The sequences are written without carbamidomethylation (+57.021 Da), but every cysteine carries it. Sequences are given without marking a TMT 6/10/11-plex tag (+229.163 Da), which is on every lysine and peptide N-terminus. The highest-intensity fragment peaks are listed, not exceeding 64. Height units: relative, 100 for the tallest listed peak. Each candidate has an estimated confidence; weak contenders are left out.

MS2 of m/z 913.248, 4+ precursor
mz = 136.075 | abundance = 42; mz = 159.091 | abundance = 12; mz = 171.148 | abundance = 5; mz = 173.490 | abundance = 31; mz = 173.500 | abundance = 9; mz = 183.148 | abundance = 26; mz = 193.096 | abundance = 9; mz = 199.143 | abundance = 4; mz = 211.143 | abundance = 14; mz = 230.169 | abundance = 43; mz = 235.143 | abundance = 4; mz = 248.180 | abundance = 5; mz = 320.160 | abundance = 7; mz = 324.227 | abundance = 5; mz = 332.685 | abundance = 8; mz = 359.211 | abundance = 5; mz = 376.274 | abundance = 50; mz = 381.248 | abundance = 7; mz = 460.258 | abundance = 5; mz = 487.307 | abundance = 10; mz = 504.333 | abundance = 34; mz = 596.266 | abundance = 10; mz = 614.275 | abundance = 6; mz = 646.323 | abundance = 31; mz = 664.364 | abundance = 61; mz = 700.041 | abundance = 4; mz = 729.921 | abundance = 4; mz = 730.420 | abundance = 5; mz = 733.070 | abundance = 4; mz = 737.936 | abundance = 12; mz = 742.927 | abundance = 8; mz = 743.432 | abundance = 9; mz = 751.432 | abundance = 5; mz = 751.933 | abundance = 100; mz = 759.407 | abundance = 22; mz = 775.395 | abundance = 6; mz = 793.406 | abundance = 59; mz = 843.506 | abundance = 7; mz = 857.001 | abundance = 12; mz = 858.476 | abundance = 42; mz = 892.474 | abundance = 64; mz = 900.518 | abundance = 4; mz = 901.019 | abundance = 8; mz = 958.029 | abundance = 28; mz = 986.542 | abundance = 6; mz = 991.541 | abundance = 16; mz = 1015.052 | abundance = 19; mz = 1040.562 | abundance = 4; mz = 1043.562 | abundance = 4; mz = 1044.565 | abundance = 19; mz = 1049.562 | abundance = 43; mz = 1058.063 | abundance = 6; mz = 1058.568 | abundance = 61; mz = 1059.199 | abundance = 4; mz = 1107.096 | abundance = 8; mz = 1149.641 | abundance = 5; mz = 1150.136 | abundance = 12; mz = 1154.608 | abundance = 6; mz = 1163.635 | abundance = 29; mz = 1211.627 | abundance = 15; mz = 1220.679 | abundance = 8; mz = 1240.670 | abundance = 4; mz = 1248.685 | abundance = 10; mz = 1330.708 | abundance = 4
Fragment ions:
376.274,y1 +K
504.333,y2 +Q
664.364,y3 +C
332.685,y3 2+
793.406,y4 +E
892.474,y5 +V
991.541,y6 +V
1154.608,y7 +Y
1211.627,y8 +G
1040.562,y24 3+
359.211,b1 +E
460.258,b2 +T
646.323,b4 +AD
759.407,b5 +L
858.476,b6 +V
751.933,b9 2+ +WTK
857.001,b11 2+ +PL
900.518,b12 2+ +S
958.029,b13 2+ +D
986.542,b14 2+ +G
1015.052,b15 2+ +G
1058.568,b16 2+ +S
1107.096,b17 2+ +P
1163.635,b18 2+ +I
1248.685,b20 2+ +LG
487.307,y2-NH3
775.395,y4-H2O
742.927,b9-H2O 2+
1049.562,b16-H2O 2+
171.148,int VV-CO
183.148,int PL-CO
199.143,int VV
211.143,int PL
320.160,int GYV
324.227,int PIL
381.248,int PILG
136.075,Imm-Y
159.091,Imm-W
230.169,whole tag
743.432,b9-H2O 2+ M+1
901.019,b12 2+ M+1
Putative IDs: {"ETADLVWTKPLSDGGSPILGYVVECQK": "very high"}
PTMs: only the fixed ones; Monoisotopic mass: 3648.9682 Da; Intensity explained: 84%; Backbone bonds with an ion: 23 of 26; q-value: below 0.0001; Neutral mass: 3648.963 Da

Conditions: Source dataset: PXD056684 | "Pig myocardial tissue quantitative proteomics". Source species: Sus scrofa domesticus. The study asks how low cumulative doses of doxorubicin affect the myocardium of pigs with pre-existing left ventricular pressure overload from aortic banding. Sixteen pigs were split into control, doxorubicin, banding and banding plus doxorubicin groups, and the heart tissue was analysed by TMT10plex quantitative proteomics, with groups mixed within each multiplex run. Recorded for this sample: strain: Large White; material: myocardial tissue. Cleaved with trypsin. Acquisition details: instrument Orbitrap Fusion, fragmentation HCD.